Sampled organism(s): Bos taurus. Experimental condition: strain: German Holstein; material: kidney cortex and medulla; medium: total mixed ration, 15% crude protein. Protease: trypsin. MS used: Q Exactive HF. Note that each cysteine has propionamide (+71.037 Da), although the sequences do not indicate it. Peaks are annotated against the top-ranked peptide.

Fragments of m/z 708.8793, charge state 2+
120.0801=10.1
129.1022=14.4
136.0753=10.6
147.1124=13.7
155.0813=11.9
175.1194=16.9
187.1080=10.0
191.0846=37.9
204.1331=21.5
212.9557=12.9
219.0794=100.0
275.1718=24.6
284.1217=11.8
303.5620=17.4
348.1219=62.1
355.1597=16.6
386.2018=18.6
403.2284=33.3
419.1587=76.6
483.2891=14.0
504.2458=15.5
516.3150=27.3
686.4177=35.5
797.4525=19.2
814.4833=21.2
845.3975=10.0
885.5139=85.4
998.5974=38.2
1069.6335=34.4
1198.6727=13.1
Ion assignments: y1 (147.1124); y2 (204.1331); y3 (275.1718); y4 (403.2284); y5 (516.3150); y7 (686.4177); y8 (814.4833); y9 (885.5139); y10 (998.5974); y11 (1069.6335); y12 (1198.6727); b2 (219.0794); b3 (348.1219); b4 (419.1587); y1-H2O (129.1022); y2-NH3 (187.1080); y4-NH3 (386.2018); y8-NH3 (797.4525); b2-CH4SO (155.0813); b3-CH4SO (284.1217); b4-CH4SO (355.1597); a2 (191.0846)
Candidate peptides:
#1 M[Oxidation]AEAIAQGLIQAGK | near certain, 99%
Theoretical neutral mass: 1415.7443 Da | Explained intensity: 87% | Cleavages seen: 11 of 13 | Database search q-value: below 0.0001 | Protein match: Pyrroline-5-carboxylate reductase 3 (PYCR3, Q58D08) | Location: 21-34 | Taxon: Bos taurus